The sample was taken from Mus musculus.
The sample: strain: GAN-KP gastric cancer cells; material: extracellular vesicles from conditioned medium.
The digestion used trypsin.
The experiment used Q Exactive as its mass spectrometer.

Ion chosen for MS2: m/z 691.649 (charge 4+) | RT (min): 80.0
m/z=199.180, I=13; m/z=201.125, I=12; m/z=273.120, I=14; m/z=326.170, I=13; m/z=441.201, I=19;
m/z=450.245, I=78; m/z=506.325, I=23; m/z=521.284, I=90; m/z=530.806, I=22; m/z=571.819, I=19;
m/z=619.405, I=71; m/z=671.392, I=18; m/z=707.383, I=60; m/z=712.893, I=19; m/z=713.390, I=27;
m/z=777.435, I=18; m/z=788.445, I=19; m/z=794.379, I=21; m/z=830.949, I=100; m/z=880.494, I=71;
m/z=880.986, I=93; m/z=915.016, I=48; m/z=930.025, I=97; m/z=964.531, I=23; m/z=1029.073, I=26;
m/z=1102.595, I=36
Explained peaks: 450.25 y4, 521.28 y5 +A, 707.38 y7 +SV, 830.95 b15++, 880.49 b16++ +V, 930.03 b17++ +V, 1029.07 b19++ +VV, 788.45 y8-H2O
Top hit: ALASVLLQDHIRDLDVVVVSVAGAFR
Posterior probability: 0.60
Measured neutral mass: 2762.567 Da